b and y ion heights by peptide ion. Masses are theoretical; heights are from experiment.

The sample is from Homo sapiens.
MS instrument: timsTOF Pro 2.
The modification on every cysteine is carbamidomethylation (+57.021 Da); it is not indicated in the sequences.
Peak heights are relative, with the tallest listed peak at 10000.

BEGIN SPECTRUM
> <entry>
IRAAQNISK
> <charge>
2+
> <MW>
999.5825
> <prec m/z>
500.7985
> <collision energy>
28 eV
         m/e       I(rel)          ion
======================================
     270.192         6641           b2
     347.229         8149           y3
     540.325         7983           b5
     654.368        10000           b6
     731.405         4958           y7
     767.452         5376           b7
     854.484         5293           b8
END SPECTRUM

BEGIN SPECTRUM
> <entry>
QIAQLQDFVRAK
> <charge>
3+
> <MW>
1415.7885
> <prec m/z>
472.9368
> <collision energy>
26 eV
         m/e       I(rel)          ion
======================================
     310.698         8511        y5^2+
     313.187         6382           b3
     374.251         6172           y3
     432.240         8296        y7^2+
     473.319         6880           y4
     488.782         8794        y8^2+
     552.812        10000        y9^2+
     588.330         7163       y10^2+
     620.388         6665           y5
     735.415         6382           y6
     863.473         6030           y7
     976.557         7446           y8
END SPECTRUM

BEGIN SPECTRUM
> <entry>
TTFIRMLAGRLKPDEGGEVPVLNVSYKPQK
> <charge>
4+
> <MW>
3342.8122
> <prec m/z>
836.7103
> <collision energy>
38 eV
         m/e       I(rel)          ion
======================================
     482.267         4148        y8^2+
     500.319         1477           y4
     538.809        10000        y9^2+
     619.356         6250           b5
     636.869         7046       y11^2+
     663.382         4829           y5
     750.397         9941           b6
     750.414         3240           y6
     807.946         5566       y15^2+
     849.483         3467           y7
     865.475         8809       b15^2+
     963.526         6533           y8
    1036.552         2954       b19^2+
    1042.555         3181       y19^2+
    1076.610         2898           y9
    1134.612         5396       b21^2+
    1175.678         3240          y10
    1272.731         2159          y11
    1422.757         4944       b26^2+
END SPECTRUM

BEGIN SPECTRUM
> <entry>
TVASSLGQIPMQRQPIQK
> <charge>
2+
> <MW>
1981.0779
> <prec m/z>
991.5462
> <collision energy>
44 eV
         m/e       I(rel)          ion
======================================
     485.308         9175           y4
     613.367        10000           y5
     857.473         7295           b9
    1125.620         3765           y9
    1213.625         5884          b12
    1366.762         2354          y11
    1423.784         2588          y12
END SPECTRUM

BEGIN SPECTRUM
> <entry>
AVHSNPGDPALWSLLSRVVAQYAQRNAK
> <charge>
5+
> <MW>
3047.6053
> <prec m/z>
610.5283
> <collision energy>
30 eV
         m/e       I(rel)          ion
======================================
     509.247         6094           b5
     687.390         8203           y6
     702.397        10000       y12^2+
     778.348         4297           b8
     858.997         7891       y15^2+
     902.513         4297       y16^2+
    1052.095         7266       y18^2+
END SPECTRUM

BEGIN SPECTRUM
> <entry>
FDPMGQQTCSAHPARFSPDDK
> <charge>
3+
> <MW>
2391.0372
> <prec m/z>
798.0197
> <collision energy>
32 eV
         m/e       I(rel)          ion
======================================
     263.103         8682           b2
     360.155         6943           b3
     474.219         4514           y4
     491.196         8613           b4
     516.759         8125        y9^2+
     548.217         5415           b5
     676.276         4792           b6
     680.774         6460       b12^2+
     708.320         5835           y6
     794.862         6113       y14^2+
     804.334         2222           b7
     922.921         5762       y16^2+
     951.432         8335       y17^2+
    1016.952         7432       y18^2+
    1065.478         5903       y19^2+
    1065.960        10000       b19^2+
    1122.992         5762       y20^2+
    1169.570         4583          y10
    1360.541         5278          b12
END SPECTRUM

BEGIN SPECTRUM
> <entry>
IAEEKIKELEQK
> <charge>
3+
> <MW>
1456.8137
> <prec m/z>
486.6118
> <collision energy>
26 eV
         m/e       I(rel)          ion
======================================
     275.171          933           y2
     286.158         1135        b5^2+
     314.171          575           b3
     387.721           70        y6^2+
     404.214          676           y3
     443.214          412           b4
     444.263          979        y7^2+
     508.311          917        y8^2+
     517.298          964           y4
     527.811          707        b9^2+
     571.309          490           b5
     572.832         1476        y9^2+
     592.332         1041       b10^2+
     637.354         2524       y10^2+
     646.341          396           y5
     656.361          707       b11^2+
     672.872        10000       y11^2+
     684.393          684           b6
     774.436         1584           y6
     887.520          979           y7
     941.530         1150           b8
    1015.615          350           y8
    1144.657           78           y9
END SPECTRUM

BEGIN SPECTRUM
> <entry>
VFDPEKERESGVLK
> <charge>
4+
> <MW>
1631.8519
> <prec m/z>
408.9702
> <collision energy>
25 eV
         m/e       I(rel)          ion
======================================
     394.735        10000        y7^2+
     523.304         4822        y9^2+
     587.825         5142       y10^2+
     636.351         8726       y11^2+
     637.804         3904       b11^2+
     687.338         2869       b12^2+
     917.505         3665           y8
    1045.600         1753           y9
END SPECTRUM